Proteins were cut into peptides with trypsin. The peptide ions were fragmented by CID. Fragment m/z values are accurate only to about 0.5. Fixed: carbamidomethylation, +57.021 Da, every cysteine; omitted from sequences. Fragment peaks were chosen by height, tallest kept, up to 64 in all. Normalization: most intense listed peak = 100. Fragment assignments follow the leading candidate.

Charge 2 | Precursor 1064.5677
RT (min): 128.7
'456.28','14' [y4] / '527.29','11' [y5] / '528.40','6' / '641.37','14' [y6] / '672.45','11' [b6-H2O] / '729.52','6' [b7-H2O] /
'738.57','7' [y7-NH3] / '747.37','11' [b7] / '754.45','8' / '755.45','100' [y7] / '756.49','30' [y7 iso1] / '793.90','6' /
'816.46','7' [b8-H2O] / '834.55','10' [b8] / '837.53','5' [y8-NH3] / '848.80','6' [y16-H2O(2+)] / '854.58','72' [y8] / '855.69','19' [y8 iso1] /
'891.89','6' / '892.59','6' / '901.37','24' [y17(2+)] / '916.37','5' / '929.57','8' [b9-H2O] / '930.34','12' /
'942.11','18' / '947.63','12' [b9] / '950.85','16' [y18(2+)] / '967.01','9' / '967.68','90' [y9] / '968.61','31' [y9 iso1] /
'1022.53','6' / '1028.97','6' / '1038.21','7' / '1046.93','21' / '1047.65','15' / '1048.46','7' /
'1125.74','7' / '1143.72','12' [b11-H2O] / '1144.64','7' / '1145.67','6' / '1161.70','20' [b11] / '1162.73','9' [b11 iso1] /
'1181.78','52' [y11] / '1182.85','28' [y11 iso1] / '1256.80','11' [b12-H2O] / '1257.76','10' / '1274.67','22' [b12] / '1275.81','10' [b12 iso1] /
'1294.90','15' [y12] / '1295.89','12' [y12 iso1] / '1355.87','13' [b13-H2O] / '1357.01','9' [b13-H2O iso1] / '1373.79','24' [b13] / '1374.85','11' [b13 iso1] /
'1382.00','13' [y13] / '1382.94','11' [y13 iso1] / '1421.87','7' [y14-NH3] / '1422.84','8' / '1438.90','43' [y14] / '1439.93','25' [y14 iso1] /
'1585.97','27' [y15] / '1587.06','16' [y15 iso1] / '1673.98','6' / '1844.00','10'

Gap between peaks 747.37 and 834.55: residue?
Gap of 87.18 observed, consistent with residue mass 87.03 for serine (S).

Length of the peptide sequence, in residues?
The peptide has 20 residues.

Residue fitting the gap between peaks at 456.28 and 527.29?
The difference is 71.01, which corresponds to alanine (A), residue mass 71.04.

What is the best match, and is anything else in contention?
EVVSQFGSLDVLVNNAGITR[+10.0083] (99%)